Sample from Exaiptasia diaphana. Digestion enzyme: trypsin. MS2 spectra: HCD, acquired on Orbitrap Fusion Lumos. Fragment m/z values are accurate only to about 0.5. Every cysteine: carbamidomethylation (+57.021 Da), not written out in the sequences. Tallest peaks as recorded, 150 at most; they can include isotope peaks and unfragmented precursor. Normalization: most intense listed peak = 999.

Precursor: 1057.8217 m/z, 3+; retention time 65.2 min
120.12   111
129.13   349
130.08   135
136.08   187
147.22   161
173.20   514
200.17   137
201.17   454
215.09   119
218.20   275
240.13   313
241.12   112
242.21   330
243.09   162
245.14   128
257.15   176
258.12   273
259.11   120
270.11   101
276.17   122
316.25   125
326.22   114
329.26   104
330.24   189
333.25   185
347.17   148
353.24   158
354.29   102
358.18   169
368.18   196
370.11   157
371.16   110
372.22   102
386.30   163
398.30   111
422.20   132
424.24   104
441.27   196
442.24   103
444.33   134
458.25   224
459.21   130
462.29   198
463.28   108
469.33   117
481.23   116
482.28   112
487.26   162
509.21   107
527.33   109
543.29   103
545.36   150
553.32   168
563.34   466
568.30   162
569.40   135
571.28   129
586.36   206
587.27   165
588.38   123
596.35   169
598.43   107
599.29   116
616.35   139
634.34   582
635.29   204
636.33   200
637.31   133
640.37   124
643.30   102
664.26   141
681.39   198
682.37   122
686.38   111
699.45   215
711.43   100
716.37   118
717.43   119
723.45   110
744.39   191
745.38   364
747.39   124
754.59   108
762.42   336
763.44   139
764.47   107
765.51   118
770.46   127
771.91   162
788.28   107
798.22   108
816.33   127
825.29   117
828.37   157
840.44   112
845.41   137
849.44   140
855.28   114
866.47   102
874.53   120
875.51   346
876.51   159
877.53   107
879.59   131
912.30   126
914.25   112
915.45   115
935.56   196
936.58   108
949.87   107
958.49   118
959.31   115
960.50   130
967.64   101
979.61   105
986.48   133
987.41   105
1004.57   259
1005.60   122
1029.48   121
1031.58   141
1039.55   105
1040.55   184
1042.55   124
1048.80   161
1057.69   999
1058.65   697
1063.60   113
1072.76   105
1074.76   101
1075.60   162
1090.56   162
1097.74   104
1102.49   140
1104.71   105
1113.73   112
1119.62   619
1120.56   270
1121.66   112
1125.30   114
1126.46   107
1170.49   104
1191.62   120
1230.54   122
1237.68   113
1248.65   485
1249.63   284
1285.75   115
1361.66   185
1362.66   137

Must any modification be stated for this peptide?
Yes, specifically oxidation on M9.

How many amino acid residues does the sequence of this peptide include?
Residues: 27.

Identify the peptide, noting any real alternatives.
{"SLEQQLAEM(ox)KQSYEELEDELQATEDAK": "99%"}

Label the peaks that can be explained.
y1 147.22
y2 218.20
y3 333.25
y4 462.29
y5 563.34
y6 634.34
y7 762.42
y8 875.51
y9 1004.57
y10 1119.62
y11 1248.65
y12 1361.66
y16++ 935.56
y18++ 1063.60
b2 201.17
b3 330.24
b4 458.25
b5 586.36
b6 699.45
b7 770.46
y1-H2O 129.13
y2-H2O 200.17
y3-NH3 316.25
y5-H2O 545.36
y6-H2O 616.35
b4-NH3 441.27
b5-H2O 568.30
b9-NH3 1029.48
a2 173.20
b6-H2O or y12++ 681.39
y7-NH3 or y13++ 745.38
immonium Y 136.08
y6 M+1 635.29
y7 M+1 763.44
y8 M+1 876.51
y9 M+1 1005.60
y10 M+1 1120.56
y11 M+1 1249.63
y12 M+1 1362.66

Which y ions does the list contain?
y1, y2, y3, y4, y5, y6, y7, y8, y9, y10, y11, y12, y16 and y18.

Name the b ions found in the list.
b2, b3, b4, b5, b6 and b7.

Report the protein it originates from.
Uncharacterized protein (A0A913XA20), residues 1532 to 1558.

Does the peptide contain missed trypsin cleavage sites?
Uncut after K10; total 1.